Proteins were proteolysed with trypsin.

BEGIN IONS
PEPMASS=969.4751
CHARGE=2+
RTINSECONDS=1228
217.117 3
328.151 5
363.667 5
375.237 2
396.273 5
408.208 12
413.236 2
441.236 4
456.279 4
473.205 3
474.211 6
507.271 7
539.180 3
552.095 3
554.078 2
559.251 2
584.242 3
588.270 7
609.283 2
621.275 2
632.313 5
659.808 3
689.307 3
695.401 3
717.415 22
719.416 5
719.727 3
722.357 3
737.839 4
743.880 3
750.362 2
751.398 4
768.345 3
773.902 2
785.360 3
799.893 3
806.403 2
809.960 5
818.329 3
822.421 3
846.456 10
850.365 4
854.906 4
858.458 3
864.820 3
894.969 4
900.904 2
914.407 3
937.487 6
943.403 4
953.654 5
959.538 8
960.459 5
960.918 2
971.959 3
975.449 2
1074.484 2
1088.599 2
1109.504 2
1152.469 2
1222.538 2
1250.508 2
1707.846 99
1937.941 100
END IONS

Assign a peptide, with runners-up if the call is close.
1. TEPIM(ox)DFEIEPIVSSSK, high, 99%

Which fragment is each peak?
y2-NH3 217.117
b3 328.151
y4 408.208
a4 413.236
b4 441.236
int(PIM(ox)D) 473.205
y5 507.271
int(M(ox)DFE) 539.180
b5 588.270
y7 717.415
y8 846.456
b7 850.365
y9 959.538
p-H2O++ 960.459
b9-H2O 1074.484
y15 1707.846
p 1937.941

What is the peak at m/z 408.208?
m/z 408.208 corresponds to y4, i.e. the last 4 residues (SSSK), charge 1+.

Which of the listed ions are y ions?
y4, y5, y7, y8, y9 and y15.

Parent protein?
Nucleus-vacuole junction protein 2 (NVJ2, Q06833), residues 446 to 462.